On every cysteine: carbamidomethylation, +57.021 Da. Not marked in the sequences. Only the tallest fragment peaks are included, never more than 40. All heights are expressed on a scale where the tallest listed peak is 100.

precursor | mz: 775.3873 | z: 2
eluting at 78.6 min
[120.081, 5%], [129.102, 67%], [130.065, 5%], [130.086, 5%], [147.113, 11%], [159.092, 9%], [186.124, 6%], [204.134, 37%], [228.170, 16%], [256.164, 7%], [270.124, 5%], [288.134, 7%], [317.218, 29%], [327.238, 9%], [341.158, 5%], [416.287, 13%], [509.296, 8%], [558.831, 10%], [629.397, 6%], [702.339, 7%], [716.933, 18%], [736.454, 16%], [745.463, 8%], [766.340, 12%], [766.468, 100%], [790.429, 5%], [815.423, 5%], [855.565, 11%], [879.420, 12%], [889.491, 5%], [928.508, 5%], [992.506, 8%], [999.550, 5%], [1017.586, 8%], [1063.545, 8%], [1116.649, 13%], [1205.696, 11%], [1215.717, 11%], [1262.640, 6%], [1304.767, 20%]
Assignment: WTAQALLSGAEQM(ox)K (0.90)
PTMs: oxidation on M13
Error: -0.4 ppm
Explained intensity: 32%
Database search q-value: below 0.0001
Protein: Eukaryotic translation initiation factor 3 subunit D (AXG93_4794s1230, A0A176VGQ9)
Position in protein: 432-445
Observed mass: 1548.760 Da
Order not shown by the fragments: W1-T2, A3-Q4, S8-M13
Marked peaks: 147.113 = y1+, 766.340 = y7+, 879.420 = y8+, 992.506 = y9+, 1063.545 = y10+, 1262.640 = y12+, 288.134 = b2+, 129.102 = y1-H2O+, 130.086 = y1-NH3+, 702.339 = y7-CH4SO+, 815.423 = y8-CH4SO+, 928.508 = y9-CH4SO+, 999.550 = y10-CH4SO+, 270.124 = b2-H2O+, 341.158 = b3-H2O+, 159.092 = immonium W

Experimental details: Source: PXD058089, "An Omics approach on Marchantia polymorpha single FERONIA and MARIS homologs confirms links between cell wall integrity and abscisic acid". Sampled organism(s): Marchantia polymorpha. Sample details: run type: fraction series; material: thallus with rhizoids; pooled conditions: Tak-1, Tak-2, Mpfer-1, Mpmri-1; extract: strong cation exchange fractionation; fraction: SCX fraction 8. Proteins were digested with trypsin. Fragmentation by HCD; spectra measured on Q Exactive Plus.